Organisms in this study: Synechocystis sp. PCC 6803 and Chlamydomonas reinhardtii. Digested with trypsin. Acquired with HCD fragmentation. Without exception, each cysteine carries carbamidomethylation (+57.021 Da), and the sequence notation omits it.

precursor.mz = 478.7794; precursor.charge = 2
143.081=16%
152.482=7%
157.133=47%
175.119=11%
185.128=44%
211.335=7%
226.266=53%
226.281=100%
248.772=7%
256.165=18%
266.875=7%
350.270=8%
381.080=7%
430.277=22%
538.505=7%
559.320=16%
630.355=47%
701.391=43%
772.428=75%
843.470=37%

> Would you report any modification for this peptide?
Modifications to report: none.

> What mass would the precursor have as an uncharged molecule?
The expression (m/z − 1.00728) × 2 evaluates to 955.544 Da.

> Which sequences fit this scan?
LAAAAEAALR [99%]

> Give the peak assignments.
internal-AA (143.081), a2 (157.133), y1 (175.119), b2 (185.128), b3 (256.165), y4 (430.277), y5 (559.320), y6 (630.355), y7 (701.391), y8 (772.428), y9 (843.470)

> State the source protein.
RNA 3'-terminal-phosphate cyclase (ATP) (CHLRE_01g053288v5, A0A2K3E872, Chlamydomonas reinhardtii), residues 244 to 253.

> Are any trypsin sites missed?
No missed sites.

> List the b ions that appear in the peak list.
b2 and b3.

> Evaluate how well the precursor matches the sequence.
Taking 478.7798 as the calculated m/z, the error equals -0.9 ppm.